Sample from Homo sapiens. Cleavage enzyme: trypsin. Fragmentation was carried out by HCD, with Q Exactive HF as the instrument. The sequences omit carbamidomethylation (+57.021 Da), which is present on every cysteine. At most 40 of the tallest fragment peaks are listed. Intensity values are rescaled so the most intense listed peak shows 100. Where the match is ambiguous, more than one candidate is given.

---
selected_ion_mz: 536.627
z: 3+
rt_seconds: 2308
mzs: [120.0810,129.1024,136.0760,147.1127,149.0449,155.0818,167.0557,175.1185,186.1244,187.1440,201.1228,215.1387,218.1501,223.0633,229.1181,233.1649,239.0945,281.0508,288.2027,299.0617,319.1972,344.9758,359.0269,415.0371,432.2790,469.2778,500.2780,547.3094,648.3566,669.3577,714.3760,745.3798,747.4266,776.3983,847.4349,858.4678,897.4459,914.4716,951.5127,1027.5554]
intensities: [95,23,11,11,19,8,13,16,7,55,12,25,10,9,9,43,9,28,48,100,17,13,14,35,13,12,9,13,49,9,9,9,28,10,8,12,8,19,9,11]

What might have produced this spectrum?
GKETLQGFVTDITAK - 0.99

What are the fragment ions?
147.1127 y1; 218.1501 y2; 319.1972 y3; 432.2790 y4; 547.3094 y5; 648.3566 y6; 747.4266 y7; 951.5127 y9; 186.1244 b2; 714.3760 b7; 129.1024 y1-H2O; 201.1228 y2-NH3; 120.0810 imm. F

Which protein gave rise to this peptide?
Structure-specific endonuclease subunit EME1 (EME1, Q96AY2), residues 339 to 353.